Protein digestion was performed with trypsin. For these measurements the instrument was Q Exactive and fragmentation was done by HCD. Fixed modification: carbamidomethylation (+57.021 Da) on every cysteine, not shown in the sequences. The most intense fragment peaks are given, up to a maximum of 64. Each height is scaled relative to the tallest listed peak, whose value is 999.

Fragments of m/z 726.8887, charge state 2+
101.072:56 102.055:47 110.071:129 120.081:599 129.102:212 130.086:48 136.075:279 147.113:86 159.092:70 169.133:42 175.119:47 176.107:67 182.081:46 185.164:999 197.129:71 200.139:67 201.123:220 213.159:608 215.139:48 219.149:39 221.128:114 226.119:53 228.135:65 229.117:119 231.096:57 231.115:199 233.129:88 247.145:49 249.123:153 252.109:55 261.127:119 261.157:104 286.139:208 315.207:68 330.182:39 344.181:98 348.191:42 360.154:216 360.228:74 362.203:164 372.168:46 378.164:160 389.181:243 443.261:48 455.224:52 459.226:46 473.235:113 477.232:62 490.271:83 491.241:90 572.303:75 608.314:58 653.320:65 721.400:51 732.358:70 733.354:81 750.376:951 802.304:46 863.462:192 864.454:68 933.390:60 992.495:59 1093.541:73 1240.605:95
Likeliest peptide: IVFTEIPYQTNK
Conf.: 99%
PTMs: none
Chemical formula: C68H105N15O20
Share of listed intensity explained: 74%
Bonds covered: 10 of 11
Neutral mass: 1451.763 Da
Residues whose order the peaks leave open: I1-V2
Fragment assignments:
101.072 56 imm. Q
102.055 47 imm. E
110.071 129 ?
120.081 599 imm. F
129.102 212 y1-H2O
130.086 48 y1-NH3
136.075 279 imm. Y
147.113 86 y1
159.092 70 ?
169.133 42 ?
175.119 47 ?
176.107 67 ?
182.081 46 ?
185.164 999 a2
197.129 71 ?
200.139 67 ?
201.123 220 ?
213.159 608 b2
215.139 48 ?
219.149 39 internal-VF-CO
221.128 114 internal-FT-CO
226.119 53 ?
228.135 65 ?
229.117 119 ?
231.096 57 internal-TE
231.115 199 ?
233.129 88 ?
247.145 49 internal-VF
249.123 153 internal-FT
252.109 55 ?
261.127 119 ?
261.157 104 y2
286.139 208 ?
315.207 68 ?
330.182 39 internal-VFT-H2O
344.181 98 internal-TEI
348.191 42 internal-VFT
360.154 216 internal-FTE-H2O
360.228 74 b3
362.203 164 y3
372.168 46 ?
378.164 160 internal-FTE
389.181 243 internal-PYQ
443.261 48 b4-H2O
455.224 52 ?
459.226 46 ?
473.235 113 y4-NH3
477.232 62 internal-VFTE
490.271 83 y4
491.241 90 ?
572.303 75 b5-H2O
608.314 58 ?
653.320 65 y5
721.400 51 ?
732.358 70 y6-H2O
733.354 81 y6-NH3
750.376 951 y6
802.304 46 ?
863.462 192 y7
864.454 68 ?
933.390 60 ?
992.495 59 y8
1093.541 73 y9
1240.605 95 y10